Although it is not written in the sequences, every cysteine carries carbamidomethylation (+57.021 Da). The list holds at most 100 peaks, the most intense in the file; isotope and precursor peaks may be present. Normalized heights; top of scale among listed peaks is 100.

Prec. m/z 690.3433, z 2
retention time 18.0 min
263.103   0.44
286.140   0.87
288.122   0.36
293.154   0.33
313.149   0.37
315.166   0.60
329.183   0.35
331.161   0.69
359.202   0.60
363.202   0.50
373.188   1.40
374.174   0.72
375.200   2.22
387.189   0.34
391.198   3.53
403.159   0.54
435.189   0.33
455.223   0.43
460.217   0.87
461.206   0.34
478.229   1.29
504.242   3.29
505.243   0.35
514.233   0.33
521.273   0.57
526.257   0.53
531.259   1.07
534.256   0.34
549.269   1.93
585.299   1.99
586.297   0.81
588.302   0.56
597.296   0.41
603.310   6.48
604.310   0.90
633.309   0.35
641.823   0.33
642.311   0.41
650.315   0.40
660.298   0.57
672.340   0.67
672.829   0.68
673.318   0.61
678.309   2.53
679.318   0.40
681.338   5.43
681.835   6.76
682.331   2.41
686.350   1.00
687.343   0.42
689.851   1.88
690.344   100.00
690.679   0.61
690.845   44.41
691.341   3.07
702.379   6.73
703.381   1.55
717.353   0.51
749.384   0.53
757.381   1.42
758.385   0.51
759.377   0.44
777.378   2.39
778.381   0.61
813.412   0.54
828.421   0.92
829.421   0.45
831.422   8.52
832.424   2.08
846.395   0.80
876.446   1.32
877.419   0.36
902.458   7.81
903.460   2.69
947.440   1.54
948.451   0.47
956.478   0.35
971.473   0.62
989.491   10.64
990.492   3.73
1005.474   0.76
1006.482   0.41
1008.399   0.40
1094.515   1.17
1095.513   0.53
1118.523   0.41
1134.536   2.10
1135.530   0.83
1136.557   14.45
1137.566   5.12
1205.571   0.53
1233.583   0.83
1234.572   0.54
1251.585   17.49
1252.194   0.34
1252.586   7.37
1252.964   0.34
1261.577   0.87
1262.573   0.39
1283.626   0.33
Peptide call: KDFSAEVVEEAR
Chance of being right: 0.99
Error: -0.6 ppm
Bonds covered: 11 of 11
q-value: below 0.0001
Source protein: exoribonuclease II (MXAN_0024, Q1DGB6)
Protein positions: 153-164
Neutral mass: 1378.672 Da
Order not fixed by the main ion series: none
Fragment ions: y3 = 375.200 | y4 = 504.242 | y5 = 603.310 | y6 = 702.379 | y7 = 831.422 | y8 = 902.458 | y9 = 989.491 | y10 = 1136.557 | y11 = 1251.585 | b3 = 391.198 | b4 = 478.229 | b5 = 549.269 | b6 = 678.309 | b7 = 777.378 | b8 = 876.446 | b10 = 1134.536 | b11 = 1205.571 | y5-18 = 585.299 | y7-18 = 813.412 | y9-18 = 971.473 | y11-18 = 1233.583 | b3-18 = 373.188 | b3-17 = 374.174 | b4-18 = 460.217 | b4-17 = 461.206 | b5-18 = 531.259 | b6-18 = 660.298 | a3 = 363.202 | a5 = 521.273 | a6 = 650.315 | a7 = 749.384 | p-18^2 = 681.338 | p-17^2 = 681.835 | p^2 = 690.344 | DF internal = 263.103 | SAEV internal = 387.189 | FSAE internal = 435.189 | y4 M+1 = 505.243 | y5-18 M+1 = 586.297 | y5 M+1 = 604.310 | b6 M+1 = 679.318 | p-17^2 M+1 = 682.331 | p^2 M+1 = 690.845 | p^2 M+2 = 691.341 | y6 M+1 = 703.381 | b7 M+1 = 778.381 | y7 M+1 = 832.424 | y8 M+1 = 903.460 | y9 M+1 = 990.492 | b10 M+1 = 1135.530 | y10 M+1 = 1137.566 | y11 M+1 = 1252.586

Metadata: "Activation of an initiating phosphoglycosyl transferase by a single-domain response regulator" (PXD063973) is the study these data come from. The sample was obtained from Myxococcus xanthus DK 1622. Sample details: strain: DK1622 background; material: cells. Digestion: trypsin. Measured on Orbitrap Exploris 480 (HCD).